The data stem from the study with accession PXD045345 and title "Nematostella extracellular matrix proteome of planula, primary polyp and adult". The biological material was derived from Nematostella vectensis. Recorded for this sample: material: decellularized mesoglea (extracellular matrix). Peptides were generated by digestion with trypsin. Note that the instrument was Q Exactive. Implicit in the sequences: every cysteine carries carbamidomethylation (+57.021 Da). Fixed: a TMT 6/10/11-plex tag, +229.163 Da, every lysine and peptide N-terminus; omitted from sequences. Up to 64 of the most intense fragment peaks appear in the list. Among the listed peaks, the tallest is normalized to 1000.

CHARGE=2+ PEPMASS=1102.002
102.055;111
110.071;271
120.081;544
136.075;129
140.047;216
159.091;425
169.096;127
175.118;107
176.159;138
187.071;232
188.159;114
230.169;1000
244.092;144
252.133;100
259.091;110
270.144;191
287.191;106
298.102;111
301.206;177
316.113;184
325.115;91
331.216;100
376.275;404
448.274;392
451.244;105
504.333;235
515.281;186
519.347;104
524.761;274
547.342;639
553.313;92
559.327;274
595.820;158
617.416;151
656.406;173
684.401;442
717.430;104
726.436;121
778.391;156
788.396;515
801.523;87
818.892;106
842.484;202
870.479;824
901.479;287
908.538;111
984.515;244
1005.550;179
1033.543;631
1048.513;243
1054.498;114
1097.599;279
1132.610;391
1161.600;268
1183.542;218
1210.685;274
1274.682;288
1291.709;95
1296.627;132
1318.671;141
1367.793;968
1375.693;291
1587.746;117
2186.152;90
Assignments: 301.206 [b1], 448.274 [b2], 547.342 [b3], 684.401 [b4], 870.479 [b5], 1033.543 [b6], 1132.610 [b7], 1318.671 [b9], 1375.693 [b10], 519.347 [a3], 656.406 [a4], 842.484 [a5], 1005.550 [a6], 244.092 [internal GEG], 298.102 [internal EEG-H2O], 316.113 [internal EEG], 102.055 [E immonium], 110.071 [H immonium], 120.081 [F immonium], 136.075 [Y immonium], 159.091 [W immonium], 230.169 [cleaved tag]
Candidates, best first:
* AFVHWYVGEGMEEGEFS: 0.99
Modifications: only the fixed ones | Monoisotopic mass: 2201.9931 Da | Bonds covered: 9 of 16 | Cleavage: one end was not made by the enzyme